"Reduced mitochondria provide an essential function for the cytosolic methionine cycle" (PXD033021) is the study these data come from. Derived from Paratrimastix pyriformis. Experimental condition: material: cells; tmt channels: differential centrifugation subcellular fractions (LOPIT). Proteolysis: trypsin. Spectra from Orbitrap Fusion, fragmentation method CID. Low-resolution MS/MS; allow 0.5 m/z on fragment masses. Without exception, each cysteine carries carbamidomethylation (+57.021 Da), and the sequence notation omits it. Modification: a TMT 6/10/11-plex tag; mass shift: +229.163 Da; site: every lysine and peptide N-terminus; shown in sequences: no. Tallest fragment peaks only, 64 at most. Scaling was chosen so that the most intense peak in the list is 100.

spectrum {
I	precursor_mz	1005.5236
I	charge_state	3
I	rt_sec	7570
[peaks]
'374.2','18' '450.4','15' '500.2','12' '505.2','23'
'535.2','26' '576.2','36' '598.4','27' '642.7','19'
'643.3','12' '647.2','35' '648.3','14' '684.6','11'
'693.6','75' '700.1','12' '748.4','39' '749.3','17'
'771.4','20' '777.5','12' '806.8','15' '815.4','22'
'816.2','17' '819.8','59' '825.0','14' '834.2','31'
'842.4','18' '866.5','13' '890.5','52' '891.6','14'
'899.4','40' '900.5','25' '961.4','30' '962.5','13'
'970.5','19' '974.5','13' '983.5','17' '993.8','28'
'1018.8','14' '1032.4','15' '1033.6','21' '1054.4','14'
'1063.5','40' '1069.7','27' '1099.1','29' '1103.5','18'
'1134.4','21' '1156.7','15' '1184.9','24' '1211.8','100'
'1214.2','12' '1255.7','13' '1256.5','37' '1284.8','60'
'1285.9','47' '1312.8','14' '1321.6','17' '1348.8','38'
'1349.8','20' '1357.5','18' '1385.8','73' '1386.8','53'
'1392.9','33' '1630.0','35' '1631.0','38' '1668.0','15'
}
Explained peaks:
374.2  y4
500.2  b3 or b9++
505.2  y5
576.2  y6
647.2  y7
648.3  y7 13C
693.6  b14++
748.4  y8
749.3  y8 13C
771.4  b6
777.5  b16++
815.4  y19++
825.0  b17-H2O++
834.2  b17++
842.4  b7
890.5  y10
891.6  y10 13C
899.4  b8
900.5  b8 13C
961.4  y11
962.5  y11 13C
970.5  a9
1018.8  b22-H2O++
1032.4  y12
1054.4  b23-H2O++
1063.5  b23++
1069.7  b10
1099.1  b24++
1103.5  y13
1134.4  b25++
1156.7  b11
1184.9  b26++ or y29-H2O++
1255.7  b28++
1284.8  b13
1285.9  b13 13C
1321.6  b29++
1348.8  y16
1349.8  y16 13C
1385.8  b14
1386.8  b14 13C
1630.0  y19
1631.0  y19 13C
What it could be:
- QAAEAAAGVASGATPAIGTSAAAAATAAMAAGR	firm
Modifications: only the fixed ones | Chemical formula: C122[13C]4H213N38[15N]O44S | Matched intensity: 69% | Cleavages seen: 19 of 32 | Neutral mass: 3013.549 Da